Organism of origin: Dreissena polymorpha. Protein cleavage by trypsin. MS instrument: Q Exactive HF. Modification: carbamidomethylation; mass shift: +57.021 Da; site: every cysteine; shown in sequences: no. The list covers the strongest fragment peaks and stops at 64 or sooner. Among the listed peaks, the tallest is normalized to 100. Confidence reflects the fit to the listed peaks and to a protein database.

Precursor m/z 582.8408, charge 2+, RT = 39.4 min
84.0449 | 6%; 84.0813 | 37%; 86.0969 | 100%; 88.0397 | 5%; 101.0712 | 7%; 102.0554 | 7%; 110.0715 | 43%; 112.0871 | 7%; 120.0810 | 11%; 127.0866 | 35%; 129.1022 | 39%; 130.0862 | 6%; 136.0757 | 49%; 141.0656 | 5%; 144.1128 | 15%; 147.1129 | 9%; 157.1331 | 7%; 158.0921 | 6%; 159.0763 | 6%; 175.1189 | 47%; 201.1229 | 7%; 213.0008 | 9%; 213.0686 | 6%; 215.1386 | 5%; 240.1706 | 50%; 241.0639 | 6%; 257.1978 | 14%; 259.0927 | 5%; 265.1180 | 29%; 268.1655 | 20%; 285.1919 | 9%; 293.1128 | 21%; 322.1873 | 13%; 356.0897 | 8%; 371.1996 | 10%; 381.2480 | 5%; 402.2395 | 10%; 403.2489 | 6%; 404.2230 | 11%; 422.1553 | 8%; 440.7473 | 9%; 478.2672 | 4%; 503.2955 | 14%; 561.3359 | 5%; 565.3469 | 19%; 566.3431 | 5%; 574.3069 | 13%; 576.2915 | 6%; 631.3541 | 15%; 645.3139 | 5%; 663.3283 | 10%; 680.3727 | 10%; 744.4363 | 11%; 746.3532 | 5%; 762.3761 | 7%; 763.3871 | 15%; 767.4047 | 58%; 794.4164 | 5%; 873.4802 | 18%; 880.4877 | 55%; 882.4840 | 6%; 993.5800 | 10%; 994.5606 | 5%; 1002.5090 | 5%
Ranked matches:
* K[+43.0058]LISDYVKR, moderate, 80%
Fragment matches: 86.0969 = imm L/I; 767.4047 = y6+; 880.4877 = y7+; 136.0757 = imm Y; 175.1189 = y1+; 84.0813 = imm K-NH3; 268.1655 = b2-NH3+; 565.3469 = y4+; 144.1128 = a1+; 257.1978 = a2+; 680.3727 = y5+; 993.5800 = y8+; 440.7473 = y7++; 285.1919 = b2+; 201.1229 = int. IS; 112.0871 = imm R-NH3; 158.0921 = y1-NH3+; 88.0397 = imm D; 381.2480 = b3-NH3+